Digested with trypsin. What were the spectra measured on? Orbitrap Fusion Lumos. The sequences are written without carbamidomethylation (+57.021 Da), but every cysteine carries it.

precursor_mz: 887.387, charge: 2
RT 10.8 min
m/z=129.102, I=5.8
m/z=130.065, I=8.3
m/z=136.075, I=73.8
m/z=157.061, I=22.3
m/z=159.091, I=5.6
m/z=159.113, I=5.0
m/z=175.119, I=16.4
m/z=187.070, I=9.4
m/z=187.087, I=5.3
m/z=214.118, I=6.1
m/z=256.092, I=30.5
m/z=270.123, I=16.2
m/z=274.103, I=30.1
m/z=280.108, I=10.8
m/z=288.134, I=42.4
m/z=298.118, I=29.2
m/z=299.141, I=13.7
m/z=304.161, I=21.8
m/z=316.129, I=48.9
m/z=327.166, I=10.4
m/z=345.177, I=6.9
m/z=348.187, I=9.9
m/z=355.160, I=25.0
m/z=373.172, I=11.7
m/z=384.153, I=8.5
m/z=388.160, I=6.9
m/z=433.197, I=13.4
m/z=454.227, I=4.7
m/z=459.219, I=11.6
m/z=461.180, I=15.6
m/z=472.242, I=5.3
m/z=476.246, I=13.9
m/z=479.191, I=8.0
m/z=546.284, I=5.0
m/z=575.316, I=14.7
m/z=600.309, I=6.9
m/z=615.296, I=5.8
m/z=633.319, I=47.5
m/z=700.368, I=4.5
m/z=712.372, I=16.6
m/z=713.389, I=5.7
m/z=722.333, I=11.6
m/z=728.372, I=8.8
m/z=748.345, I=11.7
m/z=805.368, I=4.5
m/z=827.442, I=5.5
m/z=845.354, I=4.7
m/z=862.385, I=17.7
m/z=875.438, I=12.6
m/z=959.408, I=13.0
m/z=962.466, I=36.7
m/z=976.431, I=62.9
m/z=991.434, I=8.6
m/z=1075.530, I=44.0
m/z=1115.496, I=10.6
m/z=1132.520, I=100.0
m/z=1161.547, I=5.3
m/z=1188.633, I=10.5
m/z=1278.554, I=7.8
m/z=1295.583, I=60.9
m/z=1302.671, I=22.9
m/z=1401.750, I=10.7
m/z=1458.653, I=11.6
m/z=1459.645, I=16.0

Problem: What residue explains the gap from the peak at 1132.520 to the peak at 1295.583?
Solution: The residue mass of tyrosine (Y) is 163.063, which matches the gap of 163.063.

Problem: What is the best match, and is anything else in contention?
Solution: EWYYGVNNDSLEER
Confidence in the match: 0.99

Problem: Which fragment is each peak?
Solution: 175.119: y1+ | 304.161: y2+ | 546.284: y4+ | 633.319: y5+ | 748.345: y6+ | 862.385: y7+ | 976.431: y8+ | 1132.520: y10+ | 1295.583: y11+ | 1458.653: y12+ | 316.129: b2+ | 479.191: b3+ | 845.354: y7-NH3+ | 959.408: y8-NH3+ | 1115.496: y10-NH3+ | 1278.554: y11-NH3+ | 298.118: b2-H2O+ | 461.180: b3-H2O+ | 288.134: a2+ | 214.118: int VN | 384.153: int YYG | 136.075: imm(Y) | 159.091: imm(W) | 1459.645: y12+ iso1

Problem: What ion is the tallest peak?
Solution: The ion y10+ gives the peak at m/z 1132.520; it corresponds to the last 10 residues (GVNNDSLEER), charge 1+.

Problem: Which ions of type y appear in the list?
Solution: y1, y2, y4, y5, y6, y7, y8, y10, y11 and y12.

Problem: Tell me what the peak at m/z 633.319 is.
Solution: That's y5+ at m/z 633.319, in other words the last 5 residues (SLEER), charge 1+.